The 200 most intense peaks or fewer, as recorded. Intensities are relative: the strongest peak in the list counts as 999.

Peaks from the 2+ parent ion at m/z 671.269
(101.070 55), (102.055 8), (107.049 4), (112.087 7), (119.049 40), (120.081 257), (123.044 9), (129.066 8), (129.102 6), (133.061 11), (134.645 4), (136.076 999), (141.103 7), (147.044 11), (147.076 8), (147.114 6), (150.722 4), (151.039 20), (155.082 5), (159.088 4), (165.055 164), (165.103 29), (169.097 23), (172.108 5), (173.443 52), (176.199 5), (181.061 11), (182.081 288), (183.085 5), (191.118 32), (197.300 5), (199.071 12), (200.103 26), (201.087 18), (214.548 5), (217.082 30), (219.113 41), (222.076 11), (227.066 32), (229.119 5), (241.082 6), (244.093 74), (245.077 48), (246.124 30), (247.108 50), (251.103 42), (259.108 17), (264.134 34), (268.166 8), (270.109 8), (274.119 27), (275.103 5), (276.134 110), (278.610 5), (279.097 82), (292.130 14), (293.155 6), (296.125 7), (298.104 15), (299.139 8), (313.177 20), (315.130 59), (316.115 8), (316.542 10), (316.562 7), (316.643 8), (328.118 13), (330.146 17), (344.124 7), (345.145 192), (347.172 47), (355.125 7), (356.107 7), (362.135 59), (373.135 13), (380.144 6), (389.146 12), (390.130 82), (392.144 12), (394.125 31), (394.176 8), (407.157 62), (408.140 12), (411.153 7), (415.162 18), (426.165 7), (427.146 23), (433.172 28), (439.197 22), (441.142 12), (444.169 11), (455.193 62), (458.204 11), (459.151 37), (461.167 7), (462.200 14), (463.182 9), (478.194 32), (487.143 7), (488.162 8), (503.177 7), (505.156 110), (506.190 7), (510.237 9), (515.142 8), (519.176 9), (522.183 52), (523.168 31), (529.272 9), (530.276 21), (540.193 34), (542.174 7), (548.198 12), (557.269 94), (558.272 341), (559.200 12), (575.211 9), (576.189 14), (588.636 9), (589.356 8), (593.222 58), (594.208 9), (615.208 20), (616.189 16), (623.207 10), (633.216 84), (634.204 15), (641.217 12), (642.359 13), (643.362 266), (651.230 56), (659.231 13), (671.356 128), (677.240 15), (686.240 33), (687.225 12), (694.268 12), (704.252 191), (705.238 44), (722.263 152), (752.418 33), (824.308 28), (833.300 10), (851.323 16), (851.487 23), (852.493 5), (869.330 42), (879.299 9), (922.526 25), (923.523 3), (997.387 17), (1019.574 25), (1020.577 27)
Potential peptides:
  EDYDQAFQYY [almost certain]
Mods: none
Formula: C62H76N12O22
Calculated mass: 1340.5197 Da
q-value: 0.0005
Source protein: RNA polymerase-associated protein CTR9 homolog (CTR9, Q6PD62)
Location: 320-329
Taxon: Homo sapiens
Observed mass: 1340.523 Da
Order not fixed by the main ion series: E1-D2
Ions assigned: y1 at 182.081, y2 at 345.145, b2 at 245.077, b3 at 408.140, b4 at 523.168, b5 at 651.230, b6 at 722.263, b7 at 869.330, b8 at 997.387, y3-H2O at 455.193, b2-H2O at 227.066, b3-H2O at 390.130, b4-H2O at 505.156, b5-H2O at 633.216, b5-NH3 at 634.204, b6-H2O at 704.252, b6-NH3 at 705.238, b7-H2O at 851.323, a1 at 102.055, a2 at 217.082, a3 at 380.144, a6 at 694.268, QA-CO internal at 172.108, AF-CO internal at 191.118, QA internal at 200.103, AF internal at 219.113, DQ internal at 244.093, DY-CO internal at 251.103, QY-CO internal at 264.134, FQ internal at 276.134, DY internal at 279.097, QY internal at 292.130, DQA internal at 315.130, QAF internal at 347.172, DYD internal at 394.125, YDQ internal at 407.157, FQY internal at 439.197, DQAF internal at 462.200, YDQA internal at 478.194, AFQY internal at 510.237, DYDQ internal at 522.183, immonium Q at 101.070, immonium F at 120.081, immonium Y at 136.076, y1 iso1 at 183.085

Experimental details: The origin of the sample is Homo sapiens. No enzymatic digestion preceded the measurement of these peptides. Recorded on Orbitrap Fusion.